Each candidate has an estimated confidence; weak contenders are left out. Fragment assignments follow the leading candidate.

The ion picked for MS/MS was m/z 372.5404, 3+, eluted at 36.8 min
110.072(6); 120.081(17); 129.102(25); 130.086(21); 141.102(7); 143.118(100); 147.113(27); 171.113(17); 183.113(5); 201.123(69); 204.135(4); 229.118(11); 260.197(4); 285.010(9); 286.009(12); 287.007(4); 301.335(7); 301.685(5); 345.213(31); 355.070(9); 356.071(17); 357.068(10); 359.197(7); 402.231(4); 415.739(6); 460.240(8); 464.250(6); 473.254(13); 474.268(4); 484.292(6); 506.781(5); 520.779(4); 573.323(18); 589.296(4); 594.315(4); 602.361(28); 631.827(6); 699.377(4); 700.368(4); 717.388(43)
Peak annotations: 147.11 -> y1 | 260.20 -> y2 | 602.36 -> y5 | 301.69 -> y5^2 | 717.39 -> y6 | 359.20 -> y6^2 | 415.74 -> y7^2 | 473.25 -> y8^2 | 171.11 -> b2 | 129.10 -> y1-18 | 130.09 -> y1-17 | 699.38 -> y6-18 | 700.37 -> y6-17 | 464.25 -> y8-18^2 | 143.12 -> a2 | 201.12 -> internal DI-28 | 229.12 -> internal DI
Rank 1: AVDIDGERIK
Confidence: 99%
Mods: none
Formula: C47H82N14O17
Calculated monoisotopic mass: 1114.5982 Da
Mass error: +1.0 ppm
Explained intensity: 66%
Bond coverage: 6 of 9
Residues the ladder does not order: A1-V2, G6-R8

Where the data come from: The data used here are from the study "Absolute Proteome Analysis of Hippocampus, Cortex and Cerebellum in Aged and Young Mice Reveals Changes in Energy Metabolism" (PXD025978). Biological source: Mus musculus. Conditions of this sample: strain: C57BL/10J; extract: SDS lysate, MED FASP LysC and trypsin digest. Proteolysis: trypsin. Which instrument and fragmentation? Q Exactive HF and HCD.